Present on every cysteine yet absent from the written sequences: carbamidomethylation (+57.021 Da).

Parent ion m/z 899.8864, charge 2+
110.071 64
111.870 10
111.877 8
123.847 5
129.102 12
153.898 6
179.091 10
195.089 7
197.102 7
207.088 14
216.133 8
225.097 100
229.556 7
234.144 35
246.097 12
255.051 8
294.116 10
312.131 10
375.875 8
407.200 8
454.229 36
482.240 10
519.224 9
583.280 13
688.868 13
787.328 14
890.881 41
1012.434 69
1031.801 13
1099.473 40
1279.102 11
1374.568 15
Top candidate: HSSLGSMSPSNMEGYSK
How sure: very strong, 99%
Modifications: none | Chemical formula: C73H115N21O28S2 | Matched intensity: 80% | Bond coverage: 9 of 16 | From protein: Coxsackievirus and adenovirus receptor (CXADR, P78310) | Location: 299-315 | Protein's organism: Homo sapiens | Measured neutral mass: 1797.758 Da
Ions assigned:
110.071 64 Imm-H
111.870 10 n/a
111.877 8 n/a
123.847 5 n/a
129.102 12 y1-H2O
153.898 6 n/a
179.091 10 n/a
195.089 7 n/a
197.102 7 a2
207.088 14 b2-H2O
216.133 8 y2-H2O
225.097 100 b2
229.556 7 n/a
234.144 35 y2
246.097 12 n/a
255.051 8 n/a
294.116 10 b3-H2O
312.131 10 b3
375.875 8 n/a
407.200 8 b4-H2O
454.229 36 y4
482.240 10 b5
519.224 9 n/a
583.280 13 y5
688.868 13 n/a
787.328 14 b8
890.881 41 precursor-H2O^2+
1012.434 69 y9
1031.801 13 n/a
1099.473 40 y10
1279.102 11 n/a
1374.568 15 y13

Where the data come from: Sample: Homo sapiens. Fragmentation was done with HCD.